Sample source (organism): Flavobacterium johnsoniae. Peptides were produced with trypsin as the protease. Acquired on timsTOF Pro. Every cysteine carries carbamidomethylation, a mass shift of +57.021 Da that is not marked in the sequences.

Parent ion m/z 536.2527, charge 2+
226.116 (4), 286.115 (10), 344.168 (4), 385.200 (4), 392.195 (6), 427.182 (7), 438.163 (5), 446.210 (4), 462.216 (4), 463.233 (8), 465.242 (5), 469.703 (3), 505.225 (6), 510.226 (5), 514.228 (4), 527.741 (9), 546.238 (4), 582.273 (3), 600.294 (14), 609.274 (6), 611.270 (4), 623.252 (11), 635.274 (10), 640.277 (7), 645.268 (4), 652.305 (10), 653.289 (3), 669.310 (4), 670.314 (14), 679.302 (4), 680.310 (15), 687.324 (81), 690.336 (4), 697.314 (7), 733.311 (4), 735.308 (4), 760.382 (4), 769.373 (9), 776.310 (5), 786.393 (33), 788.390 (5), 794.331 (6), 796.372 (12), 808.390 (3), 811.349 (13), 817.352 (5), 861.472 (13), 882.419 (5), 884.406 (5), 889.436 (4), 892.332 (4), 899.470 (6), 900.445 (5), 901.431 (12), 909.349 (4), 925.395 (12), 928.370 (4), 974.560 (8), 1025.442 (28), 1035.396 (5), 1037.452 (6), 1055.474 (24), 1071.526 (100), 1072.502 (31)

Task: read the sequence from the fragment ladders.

The neutral mass calculated from the precursor m/z 536.2527 and charge 2+ is 1070.491 Da.

y series, read from the C-terminus, starting from water plus a proton (19.018):
y 392.195: +373.177 = an unresolved gap
y 463.233: +71.038 = A
y 600.294: +137.061 = H
y 687.324: +87.030 = S
y 786.393: +99.069 = V
y 900.445: +114.052 = N
The last y ion falls 171.05 short of MH+, which corresponds to perhaps G + N (order unknown)

The b ions, taken from the N-terminus, build up from a proton (1.007):
b 286.115: +285.108 = an unresolved gap
b 609.274: +323.159 = an unresolved gap
b 680.310: +71.036 = A
b 811.349: +131.039 = M
b 925.395: +114.046 = N
From the final b ion to the whole peptide (MH+ minus water): 128.09 = K

So far the sequence reads [171.05]NVSHAMNK, with masses in place of the unread parts.

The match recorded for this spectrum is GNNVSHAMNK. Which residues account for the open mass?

GN accounts for the 171.05 gap (calc. 171.064).
Whole peptide: calculated 1070.493 Da, measured 1070.491.

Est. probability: 0.99
Peak identities: [(687.32, "y6"), (786.39, "y7"), (680.31, "b7"), (600.29, "y5"), (811.35, "b8"), (925.40, "b9"), (286.12, "b3"), (769.37, "y7-17"), (527.74, "prec-17^2"), (463.23, "y4"), (392.20, "y3"), (794.33, "b8-17"), (609.27, "b6"), (900.45, "y8"), (882.42, "y8-18"), (344.17, "y6^2"), (446.21, "y4-17"), (669.31, "y6-18")]